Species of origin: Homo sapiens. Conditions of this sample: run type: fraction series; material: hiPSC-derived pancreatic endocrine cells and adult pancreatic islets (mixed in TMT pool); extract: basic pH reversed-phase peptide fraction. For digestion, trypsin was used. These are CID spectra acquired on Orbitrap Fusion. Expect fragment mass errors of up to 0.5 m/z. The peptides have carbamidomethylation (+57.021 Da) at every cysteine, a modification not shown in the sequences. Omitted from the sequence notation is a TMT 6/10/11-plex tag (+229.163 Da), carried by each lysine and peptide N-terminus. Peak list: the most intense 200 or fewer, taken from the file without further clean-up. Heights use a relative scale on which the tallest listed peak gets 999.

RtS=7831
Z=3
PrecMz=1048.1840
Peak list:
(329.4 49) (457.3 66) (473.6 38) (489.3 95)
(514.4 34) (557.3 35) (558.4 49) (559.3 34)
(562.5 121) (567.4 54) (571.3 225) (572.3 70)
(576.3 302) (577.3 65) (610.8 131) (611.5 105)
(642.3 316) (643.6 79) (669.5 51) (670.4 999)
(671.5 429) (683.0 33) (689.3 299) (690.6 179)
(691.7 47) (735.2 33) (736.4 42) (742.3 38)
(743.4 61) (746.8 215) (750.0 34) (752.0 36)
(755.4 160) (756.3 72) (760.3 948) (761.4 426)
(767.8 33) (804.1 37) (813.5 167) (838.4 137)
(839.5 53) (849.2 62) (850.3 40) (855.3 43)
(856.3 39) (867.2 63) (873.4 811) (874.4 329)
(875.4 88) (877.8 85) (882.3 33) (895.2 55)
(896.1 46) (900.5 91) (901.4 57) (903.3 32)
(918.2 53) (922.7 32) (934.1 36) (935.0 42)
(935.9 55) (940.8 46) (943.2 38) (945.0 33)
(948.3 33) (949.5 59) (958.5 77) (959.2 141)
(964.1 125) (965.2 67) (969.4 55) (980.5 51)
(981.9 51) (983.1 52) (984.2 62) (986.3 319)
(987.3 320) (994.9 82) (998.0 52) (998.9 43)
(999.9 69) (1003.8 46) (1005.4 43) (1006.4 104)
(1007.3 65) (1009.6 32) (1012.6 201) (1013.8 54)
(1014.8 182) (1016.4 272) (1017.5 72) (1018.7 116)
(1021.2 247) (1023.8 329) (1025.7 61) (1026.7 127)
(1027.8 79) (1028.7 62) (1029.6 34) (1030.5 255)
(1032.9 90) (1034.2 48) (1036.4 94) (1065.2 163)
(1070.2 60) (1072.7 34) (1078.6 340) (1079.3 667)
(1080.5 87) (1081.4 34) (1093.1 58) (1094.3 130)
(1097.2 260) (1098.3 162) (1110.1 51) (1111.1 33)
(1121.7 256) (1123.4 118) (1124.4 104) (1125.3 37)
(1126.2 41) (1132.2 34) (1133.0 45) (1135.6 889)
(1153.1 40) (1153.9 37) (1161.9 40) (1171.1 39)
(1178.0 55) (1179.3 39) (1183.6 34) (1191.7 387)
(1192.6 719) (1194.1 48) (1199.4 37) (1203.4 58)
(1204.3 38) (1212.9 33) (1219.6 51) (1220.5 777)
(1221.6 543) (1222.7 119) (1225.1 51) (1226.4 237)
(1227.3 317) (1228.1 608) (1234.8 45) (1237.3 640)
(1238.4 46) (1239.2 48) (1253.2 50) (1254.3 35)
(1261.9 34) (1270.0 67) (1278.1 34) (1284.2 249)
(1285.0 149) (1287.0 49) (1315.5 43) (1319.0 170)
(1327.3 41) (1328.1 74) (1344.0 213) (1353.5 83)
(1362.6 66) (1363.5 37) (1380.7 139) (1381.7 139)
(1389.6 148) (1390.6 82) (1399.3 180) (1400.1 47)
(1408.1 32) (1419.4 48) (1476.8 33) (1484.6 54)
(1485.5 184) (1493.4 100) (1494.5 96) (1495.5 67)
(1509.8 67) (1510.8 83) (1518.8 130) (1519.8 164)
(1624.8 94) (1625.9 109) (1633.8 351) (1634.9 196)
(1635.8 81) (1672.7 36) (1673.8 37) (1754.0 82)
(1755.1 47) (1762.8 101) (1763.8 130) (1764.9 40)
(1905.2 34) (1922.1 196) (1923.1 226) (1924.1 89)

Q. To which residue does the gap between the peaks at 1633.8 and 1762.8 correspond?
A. Measured gap 129.0 versus residue mass 129.0: a match to glutamate (E).

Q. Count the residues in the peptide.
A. Residues: 27.

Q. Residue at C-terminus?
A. Arginine [R].

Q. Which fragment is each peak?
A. 457.3 b2, 489.3 y4, 562.5 y10++, 571.3 b4, 572.3 b4 13C, 576.3 y5, 577.3 y5 13C, 610.8 y11++, 670.4 b5, 671.5 b5 13C, 689.3 y6, 755.4 y13++, 760.3 y7, 761.4 y7 13C, 838.4 b7, 839.5 b7 13C, 873.4 y8, 874.4 y8 13C, 877.8 y15++, 959.2 y16++, 986.3 y9, 1023.8 y17++, 1079.3 b18++, 1123.4 y10, 1135.6 b19++, 1153.1 y20++, 1192.6 b20++, 1220.5 y11, 1221.6 y11 13C, 1226.4 b11, 1227.3 b21++, 1237.3 y22++, 1284.2 b22++, 1344.0 y25++, 1380.7 y12, 1381.7 y12 13C, 1389.6 b12, 1390.6 b12 13C, 1509.8 y13, 1518.8 b13, 1624.8 y14, 1625.9 y14 13C, 1633.8 b14, 1634.9 b14 13C, 1762.8 b15, 1763.8 b15 13C

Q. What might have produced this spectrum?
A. VQGGVPAGSDEYEDECPHLIALSSLNR
Confidence in the match: confident, 99%

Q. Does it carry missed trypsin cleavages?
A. It has none.

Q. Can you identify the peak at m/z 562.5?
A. m/z 562.5, ion y10++, the last 10 residues (HLIALSSLNR), charge 2+.